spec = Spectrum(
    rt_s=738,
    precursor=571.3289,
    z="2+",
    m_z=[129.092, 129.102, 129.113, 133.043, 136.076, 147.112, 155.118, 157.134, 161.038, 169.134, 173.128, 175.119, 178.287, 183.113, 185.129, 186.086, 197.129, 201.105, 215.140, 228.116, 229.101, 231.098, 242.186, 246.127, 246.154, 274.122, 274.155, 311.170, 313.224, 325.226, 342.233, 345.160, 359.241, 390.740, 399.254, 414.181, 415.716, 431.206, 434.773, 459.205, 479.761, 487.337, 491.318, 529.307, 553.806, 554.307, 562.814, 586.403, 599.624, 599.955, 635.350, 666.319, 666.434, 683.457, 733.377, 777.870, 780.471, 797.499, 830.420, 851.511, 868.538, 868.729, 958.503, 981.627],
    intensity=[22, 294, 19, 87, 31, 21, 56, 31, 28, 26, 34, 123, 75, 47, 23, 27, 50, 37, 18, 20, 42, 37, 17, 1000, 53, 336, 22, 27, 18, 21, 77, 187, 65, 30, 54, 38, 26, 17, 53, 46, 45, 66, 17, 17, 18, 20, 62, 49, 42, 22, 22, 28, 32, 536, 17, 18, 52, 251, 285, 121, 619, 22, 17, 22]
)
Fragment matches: {"175.119": "y1 +R", "246.154": "y2 +A", "359.241": "y3 +L", "487.337": "y4 +K", "586.403": "y5 +V", "683.457": "y6 +P", "342.233": "y6²⁺", "797.499": "y7 +N", "399.254": "y7²⁺", "868.538": "y8 +A", "434.773": "y8²⁺", "981.627": "y9 +I", "491.318": "y9²⁺", "274.122": "b2 +C[Carbamidomethyl]I", "345.160": "b3 +A", "459.205": "b4 +N", "666.434": "y6-NH3", "780.471": "y7-NH3", "390.740": "y7-NH3²⁺", "851.511": "y8-NH3", "133.043": "a1", "246.127": "a2", "431.206": "a4", "562.814": "precursor-NH3²⁺", "157.134": "internal-IA-CO", "169.134": "internal-PV-CO", "185.129": "internal-IA", "186.086": "internal-AN", "197.129": "internal-PV", "242.186": "internal-KL", "311.170": "internal-NPV", "313.224": "internal-KLA", "325.226": "internal-PVK", "129.113": "R immonium"}
Proposed peptide: C[Carbamidomethyl]IANPVKLAR
Confidence: almost certain, 99%
Not ruled out: none close
Calculated mass: 1140.6437 Da; Mass error: -0.4 ppm; Share of listed intensity explained: 75%; Bonds covered: 9 of 9; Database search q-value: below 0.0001; Neutral mass: 1140.643 Da

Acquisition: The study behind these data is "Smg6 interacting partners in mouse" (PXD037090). The sample was sourced from Mus musculus. Conditions of this sample: material: chromatoid body from testis; genotype: control (Smg6 floxed, Ngn3-Cre negative); extract: DDX4 immunoprecipitation (chromatoid body isolation). Peptides were generated by digestion with trypsin. Fragmentation was carried out by HCD, with LTQ Orbitrap Elite as the instrument.